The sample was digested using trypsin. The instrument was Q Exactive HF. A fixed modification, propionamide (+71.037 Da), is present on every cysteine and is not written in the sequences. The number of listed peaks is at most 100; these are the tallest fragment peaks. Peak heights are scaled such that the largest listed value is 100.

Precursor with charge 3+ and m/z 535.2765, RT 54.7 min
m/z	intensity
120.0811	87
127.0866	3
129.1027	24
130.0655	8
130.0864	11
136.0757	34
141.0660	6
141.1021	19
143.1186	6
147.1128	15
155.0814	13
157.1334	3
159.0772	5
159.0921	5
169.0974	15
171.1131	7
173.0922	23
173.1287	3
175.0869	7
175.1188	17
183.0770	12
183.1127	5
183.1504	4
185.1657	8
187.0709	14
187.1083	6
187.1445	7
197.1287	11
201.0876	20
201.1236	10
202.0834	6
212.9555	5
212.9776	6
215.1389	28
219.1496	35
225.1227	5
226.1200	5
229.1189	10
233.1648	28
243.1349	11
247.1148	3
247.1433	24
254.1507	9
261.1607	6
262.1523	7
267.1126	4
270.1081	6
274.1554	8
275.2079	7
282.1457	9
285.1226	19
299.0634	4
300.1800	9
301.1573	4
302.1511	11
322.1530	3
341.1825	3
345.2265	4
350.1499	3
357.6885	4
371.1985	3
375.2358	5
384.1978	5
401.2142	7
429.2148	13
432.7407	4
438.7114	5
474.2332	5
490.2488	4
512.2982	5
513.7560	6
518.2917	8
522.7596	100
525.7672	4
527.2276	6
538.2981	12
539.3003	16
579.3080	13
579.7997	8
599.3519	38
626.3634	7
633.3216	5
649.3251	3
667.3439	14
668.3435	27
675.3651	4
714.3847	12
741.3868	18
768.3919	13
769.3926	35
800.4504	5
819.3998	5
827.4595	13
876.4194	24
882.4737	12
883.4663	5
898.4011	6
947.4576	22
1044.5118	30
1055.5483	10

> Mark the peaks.
147.1128,y1 +K
275.2079,y2 +K
518.2917,y4 +NE
633.3216,y5 +D
819.3998,y6 +W
876.4194,y7 +G
438.7114,y7++
947.4576,y8 +A
474.2332,y8++
1044.5118,y9 +P
522.7596,y9++
201.0876,b2 +EA
129.1027,y1-H2O
130.0864,y1-NH3
513.7560,y9-H2O++
183.0770,b2-H2O
282.1457,b3-H2O
429.2148,b4-H2O
173.0922,a2
226.1200,internal-PAG
527.2276,internal-PAGWD
120.0811,Imm-F
159.0921,Imm-W

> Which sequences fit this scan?
EAVFIPAGWDNEKK
Probability: 0.99
Other contenders: none
Likely interfering peptide: ADLTEYLSR [z=2] - y1 175.1188, b2 187.0709, y2 262.1523, y3 375.2358, y4 538.2981, y5 667.3439, y6 768.3919